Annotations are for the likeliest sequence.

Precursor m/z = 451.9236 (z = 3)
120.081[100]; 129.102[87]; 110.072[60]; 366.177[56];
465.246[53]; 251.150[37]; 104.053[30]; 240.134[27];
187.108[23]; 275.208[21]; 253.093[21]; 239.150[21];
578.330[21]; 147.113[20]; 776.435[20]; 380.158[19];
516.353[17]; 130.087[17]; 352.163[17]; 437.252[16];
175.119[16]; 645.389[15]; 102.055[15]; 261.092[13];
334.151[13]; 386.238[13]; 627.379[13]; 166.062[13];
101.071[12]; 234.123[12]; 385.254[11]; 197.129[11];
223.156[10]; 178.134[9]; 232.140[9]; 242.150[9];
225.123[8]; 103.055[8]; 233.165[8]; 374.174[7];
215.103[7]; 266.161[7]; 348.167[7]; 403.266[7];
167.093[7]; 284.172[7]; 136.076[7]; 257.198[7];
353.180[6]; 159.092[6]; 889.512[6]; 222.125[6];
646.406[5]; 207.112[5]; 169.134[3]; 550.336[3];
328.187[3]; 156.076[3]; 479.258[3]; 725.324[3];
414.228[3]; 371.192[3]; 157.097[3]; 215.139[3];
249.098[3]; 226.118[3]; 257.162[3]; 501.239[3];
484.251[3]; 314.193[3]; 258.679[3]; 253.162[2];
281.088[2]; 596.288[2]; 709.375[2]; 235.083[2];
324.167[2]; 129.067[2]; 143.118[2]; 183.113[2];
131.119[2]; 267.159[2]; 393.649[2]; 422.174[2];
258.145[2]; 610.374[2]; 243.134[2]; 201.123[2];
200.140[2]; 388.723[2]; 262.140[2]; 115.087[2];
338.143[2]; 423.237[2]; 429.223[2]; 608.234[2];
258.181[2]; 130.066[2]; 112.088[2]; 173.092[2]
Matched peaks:
* 147.113 = y1 +K
* 275.208 = y2 +K
* 403.266 = y3 +Q
* 516.353 = y4 +L
* 258.679 = y4^2
* 645.389 = y5 +E
* 776.435 = y6 +M
* 388.723 = y6^2
* 889.512 = y7 +L
* 414.228 = y10^3 +HDV
* 251.150 = b2 +LH
* 366.177 = b3 +D
* 465.246 = b4 +V
* 578.330 = b5 +L
* 709.375 = b6 +M
* 129.102 = y1-18
* 130.087 = y1-17
* 257.198 = y2-18
* 258.181 = y2-17
* 385.254 = y3-18
* 386.238 = y3-17
* 627.379 = y5-18
* 314.193 = y5-18^2
* 348.167 = b3-18
* 223.156 = a2
* 437.252 = a4
* 550.336 = a5
* 328.187 = int DVL
* 352.163 = int HDV
* 353.180 = int ELQ-18
* 371.192 = int ELQ
* 374.174 = int LME
* 101.071 = imm. Q
* 102.055 = imm. E
* 104.053 = imm. M
* 110.072 = imm. H
Proposed peptide: LHDVLMELQKK (prob. 99%)
Modifications: none
Calculated monoisotopic mass: 1352.7486 Da
Share of listed intensity explained: 57%
Source protein: Utrophin (UTRN, P46939)
Residues: 415-425
Organism: Homo sapiens
Measured neutral mass: 1352.749 Da

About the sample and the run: The sample comes from Homo sapiens. Cleaved with trypsin. Acquired with HCD fragmentation.